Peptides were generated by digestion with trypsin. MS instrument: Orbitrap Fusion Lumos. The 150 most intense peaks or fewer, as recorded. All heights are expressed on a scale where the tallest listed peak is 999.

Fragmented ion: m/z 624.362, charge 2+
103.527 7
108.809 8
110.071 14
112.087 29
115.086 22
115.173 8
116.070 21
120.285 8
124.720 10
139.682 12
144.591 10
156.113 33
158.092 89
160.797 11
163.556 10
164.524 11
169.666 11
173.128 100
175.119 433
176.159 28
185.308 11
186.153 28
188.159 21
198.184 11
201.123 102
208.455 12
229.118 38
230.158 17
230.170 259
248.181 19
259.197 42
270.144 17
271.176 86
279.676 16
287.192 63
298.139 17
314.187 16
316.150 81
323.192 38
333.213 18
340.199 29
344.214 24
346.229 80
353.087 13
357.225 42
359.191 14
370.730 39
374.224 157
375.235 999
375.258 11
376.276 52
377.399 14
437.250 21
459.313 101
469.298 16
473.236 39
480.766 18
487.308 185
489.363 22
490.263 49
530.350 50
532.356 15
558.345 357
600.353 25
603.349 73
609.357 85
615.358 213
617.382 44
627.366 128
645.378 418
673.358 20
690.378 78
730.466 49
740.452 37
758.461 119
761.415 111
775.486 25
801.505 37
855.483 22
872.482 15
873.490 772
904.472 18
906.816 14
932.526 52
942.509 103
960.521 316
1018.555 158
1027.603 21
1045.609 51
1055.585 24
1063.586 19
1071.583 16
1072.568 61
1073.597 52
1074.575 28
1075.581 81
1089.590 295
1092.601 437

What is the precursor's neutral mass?
Taking the proton mass 1.00728 off the m/z and then multiplying by 2 gives 1246.709 Da.

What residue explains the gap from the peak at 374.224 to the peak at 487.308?
Delta = 113.084; match: leucine or isoleucine (L/I) (residue mass 113.084).

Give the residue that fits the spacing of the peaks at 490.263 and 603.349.
The difference is 113.086, which corresponds to leucine or isoleucine (L/I), residue mass 113.084.

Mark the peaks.
375.235 is y3, 873.490 is b7, 175.119 is y1, 645.378 is b5, 558.345 is b4, 960.521 is b8, 230.170 is intact tag, 615.358 is parent-H2O(2+), 487.308 is b3, 374.224 is b2, 627.366 is b5-H2O, 758.461 is b6, 761.415 is y7, 942.509 is b8-H2O, 201.123 is internal SL, 459.313 is a3, 173.128 is internal SL-CO, 158.092 is y1-NH3, 271.176 is y2-NH3, 316.150 is internal SLD, 346.229 is a2, 690.378 is y6, 603.349 is y5, 287.192 is b1, 1073.597 is b9, 932.526 is a8, 1045.609 is a9, 530.350 is a4, 730.466 is a6, 490.263 is y4, 617.382 is a5, 259.197 is a1, 357.225 is y3-H2O, 473.236 is y4-NH3, 229.118 is internal LD, 740.452 is b6-H2O, 112.087 is imm. R-NH3, 1055.585 is b9-H2O, 855.483 is b7-H2O, 673.358 is y6-NH3, 298.139 is internal SLD-H2O, 469.298 is b3-H2O, 359.191 is internal SLAS

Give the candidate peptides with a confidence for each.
{"(tmt)-GSLASLDSLR": 0.99}

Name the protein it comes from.
Catenin delta 1 (CTNND1, A0A8C0MG83), residues 345 to 354.

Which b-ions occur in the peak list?
b1, b2, b3, b4, b5, b6, b7, b8 and b9.

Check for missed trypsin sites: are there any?
No site was missed.